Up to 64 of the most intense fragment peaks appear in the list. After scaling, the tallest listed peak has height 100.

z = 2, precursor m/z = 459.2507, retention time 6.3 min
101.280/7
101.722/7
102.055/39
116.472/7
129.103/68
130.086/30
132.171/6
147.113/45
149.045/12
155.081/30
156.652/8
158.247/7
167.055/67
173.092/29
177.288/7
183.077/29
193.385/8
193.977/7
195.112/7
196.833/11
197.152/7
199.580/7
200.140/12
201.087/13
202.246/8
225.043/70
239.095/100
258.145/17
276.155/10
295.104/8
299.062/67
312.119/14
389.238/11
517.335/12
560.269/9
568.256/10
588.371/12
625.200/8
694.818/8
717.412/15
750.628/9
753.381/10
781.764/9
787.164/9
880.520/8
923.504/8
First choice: EAEAKLEK
Assignment confidence: 0.99
Modifications: none | Mass error: +0.3 ppm | Matched intensity: 39% | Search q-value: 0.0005 | From protein: Bifunctional glutamate/proline--tRNA ligase (Eprs1, Q8CGC7) | Protein positions: 1396-1403 | Protein's organism: Mus musculus
Peak annotations: a1 102.06, y1-H2O 129.10, y1-NH3 130.09, y1 147.11, a2 173.09, b2-H2O 183.08, b2 201.09, y2-H2O 258.15, y2 276.16, b3-H2O 312.12, y3 389.24, y4 517.34, y5 588.37, y6 717.41, b7-H2O 753.38

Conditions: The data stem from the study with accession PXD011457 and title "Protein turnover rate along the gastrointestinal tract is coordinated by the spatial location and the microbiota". Sample species: Mus musculus. The sample: fraction: SAX fraction pH 3. The sample was digested using trypsin. MS2 fragmentation method: HCD.